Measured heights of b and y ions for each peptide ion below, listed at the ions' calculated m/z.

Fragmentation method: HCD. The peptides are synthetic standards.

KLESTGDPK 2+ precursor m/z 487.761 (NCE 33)
147.113: 10 (y1) | 244.166: 100 (y2) | 371.229: 4 (b3) | 604.294: 4 (y6) | 616.330: 3 (b6)
731.357: 51 (b7) | 733.336: 6 (y7) | 846.420: 8 (y8)

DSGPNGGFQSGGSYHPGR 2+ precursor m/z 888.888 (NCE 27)
329.193: 100 (y3) | 466.252: 14 (y4) | 759.348: 21 (y15++) | 787.858: 46 (y16++) | 830.390: 13 (y8)
831.374: 39 (y17++) | 917.422: 25 (y9) | 1045.481: 16 (y10) | 1192.549: 13 (y11) | 1249.571: 10 (y12)
1306.592: 10 (y13) | 1448.583: 33 (b15)

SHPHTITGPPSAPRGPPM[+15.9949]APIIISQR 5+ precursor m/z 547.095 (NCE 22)
175.119: 2 (y1) | 195.608: 1 (y3++) | 225.098: 8 (b2) | 225.119: 1 (b6+++) | 252.150: 6 (y4++)
280.632: 1 (b5++) | 303.178: 4 (y2) | 308.692: 9 (y5++) | 337.174: 4 (b6++) | 342.510: 1 (b10+++)
371.521: 1 (b11+++) | 387.698: 3 (b7++) | 390.210: 37 (y3) | 395.200: 1 (b12+++) | 413.761: 100 (y7++)
416.209: 7 (b8++) | 449.279: 11 (y8++) | 459.210: 1 (b4) | 464.735: 12 (b9++) | 479.585: 1 (b14+++)
498.592: 20 (b15+++) | 503.294: 62 (y4) | 513.262: 2 (b10++) | 530.943: 17 (b16+++) | 556.778: 6 (b11++)
560.258: 1 (b5) | 563.294: 3 (b17+++) | 592.296: 10 (b12++) | 602.001: 1 (y17+++) | 612.305: 86 (b18+++)
616.378: 74 (y5) | 634.352: 6 (y18+++) | 635.984: 91 (b19+++) | 668.335: 7 (b20+++) | 673.342: 2 (b6)
687.042: 1 (y20+++) | 706.030: 9 (b21+++) | 718.873: 1 (b14++) | 729.462: 12 (y6) | 743.725: 3 (b22+++)
747.384: 3 (b15++) | 774.389: 2 (b7) | 774.938: 2 (y14++) | 795.910: 1 (b16++) | 826.515: 32 (y7)
831.411: 5 (b8) | 897.552: 4 (y8) | 902.499: 1 (y17++) | 917.954: 6 (b18++) | 953.473: 10 (b19++)
1058.542: 2 (b21++) | 1183.585: 1 (b12)

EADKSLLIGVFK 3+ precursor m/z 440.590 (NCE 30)
147.113: 17 (y1) | 197.128: 1 (y3++) | 201.087: 1 (b2) | 225.639: 1 (y4++) | 282.181: 7 (y5++)
294.181: 57 (y2) | 316.114: 1 (b3) | 338.723: 1 (y6++) | 393.250: 8 (y3) | 444.209: 1 (b4)
450.271: 100 (y4) | 502.829: 1 (y9++) | 531.241: 2 (b5) | 560.342: 1 (y10++) | 563.355: 55 (y5)
595.861: 1 (y11++) | 644.325: 7 (b6) | 676.439: 11 (y6) | 757.409: 6 (b7) | 789.523: 1 (y7)
876.555: 2 (y8)

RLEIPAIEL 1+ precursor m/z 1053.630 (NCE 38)
270.192: 19 (b2) | 399.235: 100 (b3) | 512.319: 20 (b4) | 542.318: 25 (y5) | 793.493: 11 (b7)
922.536: 21 (b8)

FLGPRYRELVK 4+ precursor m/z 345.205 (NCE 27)
147.113: 19 (y1) | 246.181: 2 (y2) | 261.160: 3 (b2) | 354.214: 2 (y8+++) | 359.265: 2 (y3)
373.221: 78 (y9+++) | 410.915: 100 (y10+++) | 530.817: 3 (y8++) | 559.327: 11 (y9++)

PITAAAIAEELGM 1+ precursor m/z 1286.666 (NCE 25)
312.192: 6 (b3) | 383.229: 8 (b4) | 454.266: 19 (b5) | 525.303: 82 (b6) | 638.387: 63 (b7)
709.424: 35 (b8) | 833.407: 7 (y8) | 838.467: 33 (b9) | 967.509: 100 (b10) | 1080.594: 42 (b11)
1137.615: 25 (b12)

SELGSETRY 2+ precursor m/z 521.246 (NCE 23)
182.081: 3 (y1) | 217.082: 83 (b2) | 328.156: 1 (y5++) | 330.166: 24 (b3) | 338.182: 2 (y2)
356.667: 1 (y6++) | 387.187: 6 (b4) | 413.209: 46 (y7++) | 430.709: 6 (b8++) | 439.230: 8 (y3)
474.219: 3 (b5) | 477.730: 2 (y8++) | 568.273: 11 (y4) | 603.262: 2 (b6) | 655.305: 22 (y5)
704.310: 1 (b7) | 712.326: 100 (y6) | 825.410: 89 (y7) | 860.411: 4 (b8) | 954.453: 1 (y8)

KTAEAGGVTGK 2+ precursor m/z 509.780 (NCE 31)
147.113: 14 (y1) | 204.134: 13 (y2) | 230.150: 13 (b2) | 305.182: 32 (y3) | 501.267: 40 (b5)
518.293: 32 (y6) | 589.330: 31 (y7) | 718.373: 13 (y8) | 789.410: 64 (y9) | 872.447: 25 (b10)
890.458: 100 (y10)

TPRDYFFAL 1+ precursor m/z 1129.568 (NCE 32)
355.209: 31 (b3) | 470.236: 86 (b4) | 927.436: 27 (b7) | 931.467: 100 (y7) | 998.473: 50 (b8)
1028.520: 65 (y8)

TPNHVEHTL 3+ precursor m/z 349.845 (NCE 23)
132.102: 4 (y1) | 199.108: 1 (b2) | 225.608: 1 (b4++) | 233.150: 11 (y2) | 299.663: 1 (y5++)
368.193: 4 (y6++) | 370.208: 3 (y3) | 408.193: 25 (b7++) | 425.214: 13 (y7++) | 450.210: 3 (b4)
458.717: 5 (b8++) | 473.741: 100 (y8++) | 499.251: 5 (y4) | 598.320: 7 (y5) | 678.321: 3 (b6)
735.378: 9 (y6) | 815.379: 1 (b7) | 849.421: 3 (y7)

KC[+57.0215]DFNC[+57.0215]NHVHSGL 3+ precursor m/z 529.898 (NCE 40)
132.102: 100 (y1) | 189.123: 88 (y2) | 276.155: 32 (y3) | 289.133: 24 (b2) | 325.174: 9 (y6++)
333.139: 9 (b5++) | 382.196: 3 (y7++) | 404.160: 29 (b3) | 413.155: 4 (b6++) | 413.214: 85 (y4)
462.211: 4 (y8++) | 512.283: 22 (y5) | 519.233: 7 (y9++) | 538.705: 42 (b8++) | 551.228: 18 (b4)
588.240: 9 (b9++) | 649.342: 14 (y6) | 656.769: 8 (b10++) | 665.271: 13 (b5) | 728.796: 2 (b12++)
730.296: 4 (y12++) | 763.385: 7 (y7) | 825.302: 5 (b6) | 923.415: 6 (y8) | 939.345: 16 (b7)
1037.458: 8 (y9) | 1076.404: 10 (b8) | 1175.472: 7 (b9) | 1184.527: 2 (y10)